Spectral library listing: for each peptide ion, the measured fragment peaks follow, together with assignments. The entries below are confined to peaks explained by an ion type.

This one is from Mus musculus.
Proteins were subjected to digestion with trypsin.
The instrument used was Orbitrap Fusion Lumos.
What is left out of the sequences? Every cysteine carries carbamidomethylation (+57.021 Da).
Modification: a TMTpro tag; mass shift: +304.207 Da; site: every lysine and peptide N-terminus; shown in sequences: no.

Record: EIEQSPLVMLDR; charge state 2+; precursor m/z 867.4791
| 101.071 | 8 | = Imm-Q,
| 175.120 | 100 | = y1,
| 305.217 | 12 | = intact tag,
| 310.214 | 12 | = PLV internal,
| 434.258 | 45 | = b1,
| 534.280 | 14 | = y4,
| 547.336 | 24 | = b2,
| 616.315 | 8 | = y5-17,
| 804.443 | 19 | = b4,
| 826.451 | 14 | = y7-17,
| 843.462 | 36 | = y7,
| 873.474 | 13 | = b5-18,
| 891.472 | 25 | = b5,
| 930.523 | 22 | = y8,
| 1058.578 | 43 | = y9,
| 1101.625 | 11 | = b7,
| 1187.620 | 19 | = y10,
| 1200.699 | 11 | = b8,
| 1300.710 | 43 | = y11,
| 1559.833 | 19 | = b11
Chance of being right: 99%

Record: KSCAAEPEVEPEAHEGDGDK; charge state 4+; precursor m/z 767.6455
| 102.055 | 14 | = Imm-E,
| 110.072 | 74 | = Imm-H,
| 209.094 | 14 | = EP-18 internal,
| 227.103 | 30 | = EP internal,
| 451.322 | 15 | = y1,
| 528.310 | 25 | = b4(2+),
| 531.264 | 18 | = y7(2+),
| 563.838 | 28 | = b5(2+),
| 628.353 | 100 | = b6(2+),
| 741.400 | 81 | = b8(2+),
| 790.936 | 28 | = b9(2+),
| 795.423 | 51 | = y5,
| 855.458 | 46 | = b10(2+),
| 924.470 | 26 | = y6,
| 1255.684 | 19 | = b6
Chance of being right: 99%